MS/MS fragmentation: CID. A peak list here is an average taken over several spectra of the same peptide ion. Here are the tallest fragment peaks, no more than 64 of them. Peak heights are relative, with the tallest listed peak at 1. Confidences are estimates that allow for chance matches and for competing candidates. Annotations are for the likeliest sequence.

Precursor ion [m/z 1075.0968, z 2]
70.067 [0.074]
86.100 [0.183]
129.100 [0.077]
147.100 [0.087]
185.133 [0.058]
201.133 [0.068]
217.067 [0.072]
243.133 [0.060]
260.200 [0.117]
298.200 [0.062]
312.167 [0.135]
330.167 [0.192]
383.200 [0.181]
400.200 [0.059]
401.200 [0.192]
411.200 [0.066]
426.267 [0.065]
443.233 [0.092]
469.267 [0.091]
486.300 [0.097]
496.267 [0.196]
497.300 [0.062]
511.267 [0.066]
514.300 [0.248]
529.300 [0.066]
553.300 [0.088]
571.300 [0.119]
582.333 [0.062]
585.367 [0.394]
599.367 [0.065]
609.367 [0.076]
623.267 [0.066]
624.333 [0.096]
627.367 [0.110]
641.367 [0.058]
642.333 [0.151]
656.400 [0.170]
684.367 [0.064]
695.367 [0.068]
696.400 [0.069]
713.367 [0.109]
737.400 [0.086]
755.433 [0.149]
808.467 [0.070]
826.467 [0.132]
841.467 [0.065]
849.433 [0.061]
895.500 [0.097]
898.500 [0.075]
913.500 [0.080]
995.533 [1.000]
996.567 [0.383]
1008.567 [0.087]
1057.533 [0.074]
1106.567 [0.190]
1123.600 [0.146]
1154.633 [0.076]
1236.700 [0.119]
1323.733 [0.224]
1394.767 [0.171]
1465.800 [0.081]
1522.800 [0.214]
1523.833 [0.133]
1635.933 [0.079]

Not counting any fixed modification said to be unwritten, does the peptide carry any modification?
No, there is none to report.

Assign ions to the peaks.
* 70.067 = P immonium
* 129.100 = y1-H2O
* 243.133 = int. EL
* 260.200 = y2
* 312.167 = b3-H2O
* 330.167 = b3
* 401.200 = int. SELA
* 411.200 = int. PGGQA
* 443.233 = b4
* 486.300 = a5
* 496.267 = b5-H2O
* 514.300 = b5
* 553.300 = y11-H2O(2+)
* 585.367 = y5
* 609.367 = b6-H2O
* 627.367 = b6
* 656.400 = y6
* 684.367 = b7
* 737.400 = b8-H2O
* 755.433 = b8
* 808.467 = b9-H2O
* 826.467 = b9
* 841.467 = y8
* 895.500 = b10-H2O
* 898.500 = y9
* 913.500 = b10
* 995.533 = y10
* 1008.567 = b11-H2O
* 1106.567 = y11-NH3
* 1123.600 = y11
* 1154.633 = b12
* 1236.700 = y12
* 1323.733 = y13
* 1394.767 = y14
* 1465.800 = y15
* 1522.800 = y16
* 1635.933 = y17

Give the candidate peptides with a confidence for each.
LSELALGAASLQPGGQAPDILK
P(correct): 99%

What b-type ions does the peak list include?
b3, b4, b5, b6, b7, b8, b9, b10 and b12.

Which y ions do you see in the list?
y2, y5, y6, y8, y9, y10, y11, y12, y13, y14, y15, y16 and y17.